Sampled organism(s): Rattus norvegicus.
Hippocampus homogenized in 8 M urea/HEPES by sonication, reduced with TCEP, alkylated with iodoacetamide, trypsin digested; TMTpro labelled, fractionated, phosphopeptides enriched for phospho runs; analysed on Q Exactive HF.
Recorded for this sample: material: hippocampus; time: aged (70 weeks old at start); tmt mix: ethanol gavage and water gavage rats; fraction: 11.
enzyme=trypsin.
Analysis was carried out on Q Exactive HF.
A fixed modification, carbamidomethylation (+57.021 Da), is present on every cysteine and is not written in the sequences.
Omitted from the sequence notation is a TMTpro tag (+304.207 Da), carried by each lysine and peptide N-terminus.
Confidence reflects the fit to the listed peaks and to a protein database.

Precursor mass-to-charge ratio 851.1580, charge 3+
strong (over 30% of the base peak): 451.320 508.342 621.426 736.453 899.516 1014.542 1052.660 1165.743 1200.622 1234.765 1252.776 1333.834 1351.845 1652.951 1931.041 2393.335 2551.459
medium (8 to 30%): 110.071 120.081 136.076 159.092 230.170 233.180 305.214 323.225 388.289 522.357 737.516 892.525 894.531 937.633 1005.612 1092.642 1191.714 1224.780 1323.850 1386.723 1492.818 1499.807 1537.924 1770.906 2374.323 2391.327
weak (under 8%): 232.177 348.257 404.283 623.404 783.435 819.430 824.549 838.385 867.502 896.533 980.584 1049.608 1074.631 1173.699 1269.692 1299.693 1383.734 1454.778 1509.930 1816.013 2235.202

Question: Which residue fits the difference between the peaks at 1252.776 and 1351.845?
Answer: A gap of 99.069 fits valine (V), residue mass 99.068.

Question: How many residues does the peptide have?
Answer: Its length is 14 residues.

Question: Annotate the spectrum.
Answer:
- 451.32: y1
- 508.34: y2
- 621.43: y3
- 736.45: y4
- 899.52: y5
- 1014.54: y6
- 1200.62: y7
- 1299.69: y8
- 1386.72: y9
- 1499.81: y10
- 737.52: b1
- 824.55: b2
- 937.63: b3
- 1052.66: b4
- 1165.74: b5
- 1252.78: b6
- 1351.85: b7
- 1537.92: b8
- 1652.95: b9
- 1816.01: b10
- 1931.04: b11
- 1234.77: b6-H2O
- 1333.83: b7-H2O
- 1224.78: a6
- 1323.85: a7
- 1509.93: a8
- 2551.46: prec
- 136.08: imm Y
- 159.09: imm W
- 305.21: cleaved tag

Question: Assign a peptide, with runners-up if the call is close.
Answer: KSLDISVWDYDIGK (confidence 99%)

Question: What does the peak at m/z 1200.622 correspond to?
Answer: The peak at m/z 1200.622 comes from y7, that is, the last 7 residues (WDYDIGK), charge 1+.

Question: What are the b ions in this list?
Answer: b1, b2, b3, b4, b5, b6, b7, b8, b9, b10 and b11.